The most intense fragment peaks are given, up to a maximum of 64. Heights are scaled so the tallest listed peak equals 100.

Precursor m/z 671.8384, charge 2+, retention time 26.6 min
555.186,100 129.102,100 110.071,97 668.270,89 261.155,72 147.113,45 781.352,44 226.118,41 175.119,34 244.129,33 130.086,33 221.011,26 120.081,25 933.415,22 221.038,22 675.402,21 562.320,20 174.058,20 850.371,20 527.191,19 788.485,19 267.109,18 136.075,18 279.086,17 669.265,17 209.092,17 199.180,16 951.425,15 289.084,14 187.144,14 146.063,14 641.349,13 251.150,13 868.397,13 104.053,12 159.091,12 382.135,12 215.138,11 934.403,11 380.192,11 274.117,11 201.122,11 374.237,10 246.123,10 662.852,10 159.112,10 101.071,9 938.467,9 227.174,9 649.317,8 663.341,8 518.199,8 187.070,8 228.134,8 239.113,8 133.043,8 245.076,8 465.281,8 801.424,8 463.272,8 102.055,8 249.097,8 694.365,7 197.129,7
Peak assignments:
- y1, 147.11
- y2, 261.16
- y3, 374.24
- y5, 562.32
- y6, 675.40
- y7, 788.49
- y8++, 463.27
- b1, 174.06
- b2, 289.08
- b4, 555.19
- b5, 668.27
- b6, 781.35
- y1-H2O, 129.10
- y1-NH3, 130.09
- y2-NH3, 244.13
- b7-H2O, 850.37
- b8-H2O, 951.43
- a1, 146.06
- a4, 527.19
- int(TI-CO), 187.14
- int(TI-H2O), 197.13
- int(LI-CO), 199.18
- int(IS), 201.12
- int(TI), 215.14
- int(LI), 227.17
- int(IN), 228.13
- int(EH-CO), 239.11
- int(DE), 245.08
- int(EH-H2O), 249.10
- int(HL), 251.15
- int(EH), 267.11
- int(EHL), 380.19
- int(DEH), 382.14
- immonium E, 102.06
- immonium M, 104.05
- immonium H, 110.07
ID: [+42.0106]-MDEHLISTINK
Assignment confidence: confident
Close rivals: none in contention
Mass error: +1.8 ppm
Intensity explained: 70%
Bond coverage: 9 of 10
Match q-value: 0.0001
Protein: Vacuolar protein sorting-associated protein 1 (VPS1, P21576)
Taxon: Saccharomyces cerevisiae
Order not shown by the fragments: S7-T8

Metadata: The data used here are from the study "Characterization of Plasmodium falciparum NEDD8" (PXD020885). In terms of species, the sample is from Saccharomyces cerevisiae. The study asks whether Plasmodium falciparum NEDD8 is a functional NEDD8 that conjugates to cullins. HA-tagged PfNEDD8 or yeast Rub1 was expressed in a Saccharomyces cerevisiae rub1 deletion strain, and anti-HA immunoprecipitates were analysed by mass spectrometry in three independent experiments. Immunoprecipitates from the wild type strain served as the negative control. Enzyme: trypsin. The spectra come from Q Exactive HF, and fragmentation was by HCD.